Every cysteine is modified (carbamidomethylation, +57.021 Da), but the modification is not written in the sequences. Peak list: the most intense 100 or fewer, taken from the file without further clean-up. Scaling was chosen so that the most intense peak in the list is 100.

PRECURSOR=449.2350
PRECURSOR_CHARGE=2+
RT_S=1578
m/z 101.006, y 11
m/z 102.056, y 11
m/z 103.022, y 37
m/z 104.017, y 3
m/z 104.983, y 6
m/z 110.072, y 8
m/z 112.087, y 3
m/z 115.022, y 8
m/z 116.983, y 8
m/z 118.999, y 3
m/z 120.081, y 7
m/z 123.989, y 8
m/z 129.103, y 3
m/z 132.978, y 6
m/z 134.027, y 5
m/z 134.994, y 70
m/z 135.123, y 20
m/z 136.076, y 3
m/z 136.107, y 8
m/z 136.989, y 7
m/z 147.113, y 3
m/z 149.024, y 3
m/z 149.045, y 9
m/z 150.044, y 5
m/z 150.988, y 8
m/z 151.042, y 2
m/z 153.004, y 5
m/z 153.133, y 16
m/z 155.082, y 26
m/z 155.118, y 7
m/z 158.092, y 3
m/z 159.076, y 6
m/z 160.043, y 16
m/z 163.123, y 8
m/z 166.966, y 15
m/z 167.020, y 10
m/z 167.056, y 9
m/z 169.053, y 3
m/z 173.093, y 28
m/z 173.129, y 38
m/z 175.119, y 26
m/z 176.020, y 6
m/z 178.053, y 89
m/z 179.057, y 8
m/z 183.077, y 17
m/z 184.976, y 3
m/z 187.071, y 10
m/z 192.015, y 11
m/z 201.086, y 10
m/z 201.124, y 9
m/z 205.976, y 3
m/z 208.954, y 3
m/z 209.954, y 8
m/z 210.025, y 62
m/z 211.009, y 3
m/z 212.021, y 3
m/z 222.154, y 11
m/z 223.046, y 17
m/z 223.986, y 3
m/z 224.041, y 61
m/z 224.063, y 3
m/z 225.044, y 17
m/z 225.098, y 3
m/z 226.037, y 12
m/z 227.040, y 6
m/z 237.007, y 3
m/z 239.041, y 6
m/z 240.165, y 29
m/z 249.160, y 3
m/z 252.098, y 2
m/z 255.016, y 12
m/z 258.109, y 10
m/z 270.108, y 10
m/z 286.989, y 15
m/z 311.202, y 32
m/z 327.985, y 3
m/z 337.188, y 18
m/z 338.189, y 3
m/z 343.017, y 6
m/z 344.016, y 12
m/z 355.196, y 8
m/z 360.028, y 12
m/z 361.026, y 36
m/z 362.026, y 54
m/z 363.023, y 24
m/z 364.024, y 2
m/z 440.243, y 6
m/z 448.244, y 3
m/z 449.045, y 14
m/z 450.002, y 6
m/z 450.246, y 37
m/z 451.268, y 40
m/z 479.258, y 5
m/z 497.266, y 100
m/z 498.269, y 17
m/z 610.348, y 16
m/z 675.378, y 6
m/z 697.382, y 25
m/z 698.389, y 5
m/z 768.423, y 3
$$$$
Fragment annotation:
y(1)+	153.133
y(2)+	240.165
y(3)+	311.202
y(4)+	440.243
y(5)+	497.266
y(6)+	610.348
y(7)+	697.382
y(8)+	768.423
b(2)+	201.086
y(1)-H2O+	135.123
y(1)-NH3+	136.107
y(2)-H2O+	222.154
y(5)-H2O+	479.258
b(2)-H2O+	183.077
b(3)-H2O+	270.108
a(1)+	102.056
a(2)+	173.093
internal-GEA	258.109
y(5)+ 13C	498.269
y(7)+ 13C	698.389
Best match: EASLGEASK[Label:13C(6)] (almost certain)
Modified residues: a heavy SILAC label on K9; Monoisotopic mass: 896.4547 Da; Mass error: +0.9 ppm; Matched intensity: 26%; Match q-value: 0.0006; Source protein: Spectrin beta chain, non-erythrocytic 1 (Sptbn1, Q62261); Position in protein: 1055-1063

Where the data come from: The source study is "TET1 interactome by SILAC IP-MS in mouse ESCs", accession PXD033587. Taxonomy: Mus musculus. Sample conditions: material: embryonic stem cells; silac mix: Tet1 FLAG IP (light) vs empty vector IP (heavy). Proteolysis was carried out with trypsin. Recorded with HCD fragmentation (instrument: LTQ Orbitrap Velos).